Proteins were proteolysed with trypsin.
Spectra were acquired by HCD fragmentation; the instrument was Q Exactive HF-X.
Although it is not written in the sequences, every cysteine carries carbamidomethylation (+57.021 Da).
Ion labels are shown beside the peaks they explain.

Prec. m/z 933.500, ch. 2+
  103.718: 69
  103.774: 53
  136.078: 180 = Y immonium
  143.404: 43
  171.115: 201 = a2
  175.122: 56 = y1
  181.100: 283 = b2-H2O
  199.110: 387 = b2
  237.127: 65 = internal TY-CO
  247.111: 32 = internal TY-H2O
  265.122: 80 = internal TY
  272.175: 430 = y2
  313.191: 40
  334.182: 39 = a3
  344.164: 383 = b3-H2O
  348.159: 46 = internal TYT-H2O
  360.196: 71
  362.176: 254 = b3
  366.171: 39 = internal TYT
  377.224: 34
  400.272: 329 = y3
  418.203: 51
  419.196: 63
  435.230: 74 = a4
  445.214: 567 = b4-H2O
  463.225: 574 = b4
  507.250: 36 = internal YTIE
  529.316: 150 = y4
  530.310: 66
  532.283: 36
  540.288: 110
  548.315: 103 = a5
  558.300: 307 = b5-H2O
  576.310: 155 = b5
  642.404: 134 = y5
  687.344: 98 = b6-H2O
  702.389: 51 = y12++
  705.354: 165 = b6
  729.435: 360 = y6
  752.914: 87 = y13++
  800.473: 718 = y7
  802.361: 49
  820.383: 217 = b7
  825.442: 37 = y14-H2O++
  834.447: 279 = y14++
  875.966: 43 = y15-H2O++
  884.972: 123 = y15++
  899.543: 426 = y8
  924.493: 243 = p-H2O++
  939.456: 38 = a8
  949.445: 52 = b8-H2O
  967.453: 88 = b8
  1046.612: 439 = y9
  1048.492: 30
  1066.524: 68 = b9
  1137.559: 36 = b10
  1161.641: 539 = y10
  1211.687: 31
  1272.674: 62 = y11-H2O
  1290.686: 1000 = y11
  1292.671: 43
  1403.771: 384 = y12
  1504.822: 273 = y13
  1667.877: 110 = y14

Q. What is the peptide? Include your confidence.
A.
1) PTYTIEDFVASLEKPR (prob. 0.99)

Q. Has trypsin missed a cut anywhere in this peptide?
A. No site was missed.

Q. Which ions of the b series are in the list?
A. b2, b3, b4, b5, b6, b7, b8, b9 and b10.

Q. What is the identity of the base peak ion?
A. Peak m/z 1290.686 -> y11: the last 11 residues (EDFVASLEKPR), charge 1+.